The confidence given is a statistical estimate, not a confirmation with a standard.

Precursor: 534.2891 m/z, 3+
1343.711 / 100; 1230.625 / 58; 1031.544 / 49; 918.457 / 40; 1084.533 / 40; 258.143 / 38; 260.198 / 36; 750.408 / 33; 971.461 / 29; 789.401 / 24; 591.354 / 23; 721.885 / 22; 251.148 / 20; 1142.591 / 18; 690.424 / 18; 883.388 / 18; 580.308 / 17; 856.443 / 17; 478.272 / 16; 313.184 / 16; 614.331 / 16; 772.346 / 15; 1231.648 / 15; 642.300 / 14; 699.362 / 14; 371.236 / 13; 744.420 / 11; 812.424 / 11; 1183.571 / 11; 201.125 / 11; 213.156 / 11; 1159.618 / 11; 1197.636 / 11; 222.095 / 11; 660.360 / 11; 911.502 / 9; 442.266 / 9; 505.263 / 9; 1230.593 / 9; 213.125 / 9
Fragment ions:
- 1343.711: y(11)+
- 1230.625: y(10)+
- 1031.544: y(8)+
- 918.457: y(7)+
- 258.143: b(3)+
- 260.198: y(2)+
- 750.408: y(13)++
- 789.401: y(6)+
- 721.885: y(12)++
- 1142.591: y(9)-NH3+
- 580.308: y(9)++
- 371.236: b(4)+
- 1159.618: y(9)+
- 660.360: y(5)+
- 442.266: b(5)+
Proposed peptide: TGVLAQLEEERDLK
Reliability: confident
Close rivals: none
Elemental formula: C68H117N19O25; Error: -0.8 ppm; Explained intensity: 56%; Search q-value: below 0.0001; Observed mass: 1599.845 Da; Stretches of unproven order: E10-D12, L13-K14

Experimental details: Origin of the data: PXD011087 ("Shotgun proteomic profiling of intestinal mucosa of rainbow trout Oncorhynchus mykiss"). Sample source (organism): Oncorhynchus mykiss. Recorded for this sample: material: posterior intestinal mucosa; treatment: Yersinia ruckeri biotype 1 (CSF007-82) bath exposure; time: 3 days post exposure; extract: FASP tryptic digest. Proteins were proteolysed with trypsin. MS/MS acquired on TripleTOF 5600.